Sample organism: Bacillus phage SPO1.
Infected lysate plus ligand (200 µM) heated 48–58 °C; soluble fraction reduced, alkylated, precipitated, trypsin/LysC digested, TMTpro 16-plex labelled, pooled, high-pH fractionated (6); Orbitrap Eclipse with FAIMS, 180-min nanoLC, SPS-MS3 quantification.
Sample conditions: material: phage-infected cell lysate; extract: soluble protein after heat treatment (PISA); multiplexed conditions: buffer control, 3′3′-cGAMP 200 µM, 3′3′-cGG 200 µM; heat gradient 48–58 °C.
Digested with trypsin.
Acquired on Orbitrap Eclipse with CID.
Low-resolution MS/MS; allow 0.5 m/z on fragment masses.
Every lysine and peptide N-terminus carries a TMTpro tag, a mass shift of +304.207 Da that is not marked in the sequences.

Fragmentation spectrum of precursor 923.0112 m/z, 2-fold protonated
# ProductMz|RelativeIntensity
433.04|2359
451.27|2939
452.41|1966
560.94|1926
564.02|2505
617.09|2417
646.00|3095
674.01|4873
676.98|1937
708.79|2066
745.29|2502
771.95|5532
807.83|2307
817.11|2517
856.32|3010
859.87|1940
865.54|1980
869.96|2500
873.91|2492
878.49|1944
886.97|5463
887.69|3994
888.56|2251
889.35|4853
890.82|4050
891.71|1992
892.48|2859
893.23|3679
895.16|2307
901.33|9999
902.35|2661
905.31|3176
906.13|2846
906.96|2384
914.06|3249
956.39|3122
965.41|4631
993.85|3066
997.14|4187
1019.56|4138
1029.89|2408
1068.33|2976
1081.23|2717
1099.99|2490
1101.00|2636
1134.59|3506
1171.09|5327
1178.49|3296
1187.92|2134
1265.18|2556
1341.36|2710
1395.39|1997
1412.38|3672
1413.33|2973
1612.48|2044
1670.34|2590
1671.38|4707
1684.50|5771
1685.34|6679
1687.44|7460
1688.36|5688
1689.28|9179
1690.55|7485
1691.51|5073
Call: QAGIAANVVAEINDR
Posterior probability: 90%
PTMs: only the fixed ones
Formula: C72[13C]7H134N22[15N]2O26
Monoisotopic mass: 1844.0077 Da
Precursor mass error: +0.1 ppm
Bond coverage: 6 of 14
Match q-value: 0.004
Observed mass: 1844.008 Da
Order not fixed by the main ion series: A6-A10, E11-R15
Assigned peaks:
* 433.04 = b1
* 560.94 = b3
* 646.00 = y5
* 674.01 = b4
* 745.29 = b5
* 914.06 = precursor-H2O^2
* 1341.36 = y13
* 1395.39 = y14-NH3
* 1412.38 = y14
* 1413.33 = y14 isotope